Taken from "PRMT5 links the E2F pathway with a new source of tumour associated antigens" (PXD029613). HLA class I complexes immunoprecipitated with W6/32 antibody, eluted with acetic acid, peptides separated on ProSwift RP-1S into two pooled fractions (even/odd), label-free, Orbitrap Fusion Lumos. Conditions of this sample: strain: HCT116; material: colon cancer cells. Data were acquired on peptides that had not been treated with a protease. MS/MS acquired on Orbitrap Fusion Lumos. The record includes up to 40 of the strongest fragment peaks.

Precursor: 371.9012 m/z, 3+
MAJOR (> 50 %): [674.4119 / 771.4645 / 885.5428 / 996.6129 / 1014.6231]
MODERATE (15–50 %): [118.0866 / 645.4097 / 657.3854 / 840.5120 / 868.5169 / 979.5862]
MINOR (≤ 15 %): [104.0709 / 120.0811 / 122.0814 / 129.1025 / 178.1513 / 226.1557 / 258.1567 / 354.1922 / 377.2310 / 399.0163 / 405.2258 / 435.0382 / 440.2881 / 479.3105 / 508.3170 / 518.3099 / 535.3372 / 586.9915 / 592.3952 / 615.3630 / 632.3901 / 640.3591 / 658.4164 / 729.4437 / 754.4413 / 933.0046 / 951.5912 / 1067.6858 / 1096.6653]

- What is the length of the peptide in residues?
  It contains 9 residues.

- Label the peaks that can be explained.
  y(1)+ = 118.0866, y(4)+ = 440.2881, b(2)+ = 258.1567, b(3)+ = 405.2258, b(4)+ = 518.3099, b(5)+ = 674.4119, b(6)+ = 771.4645, b(7)+ = 868.5169, b(8)+ = 996.6129, b(5)-NH3+ = 657.3854, b(6)-NH3+ = 754.4413, b(8)-NH3+ = 979.5862, a(3)+ = 377.2310, int PK = 226.1557, int RPPK = 479.3105, imm F = 120.0811

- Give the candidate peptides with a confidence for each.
  RTFLRPPKV (99%)

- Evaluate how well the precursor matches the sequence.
  Error -0.1 ppm vs. calculated m/z 371.9012.

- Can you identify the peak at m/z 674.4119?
  What appears at m/z 674.4119 is b(5)+, namely the first 5 residues (RTFLR), charge 1+.

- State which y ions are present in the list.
  y1 and y4.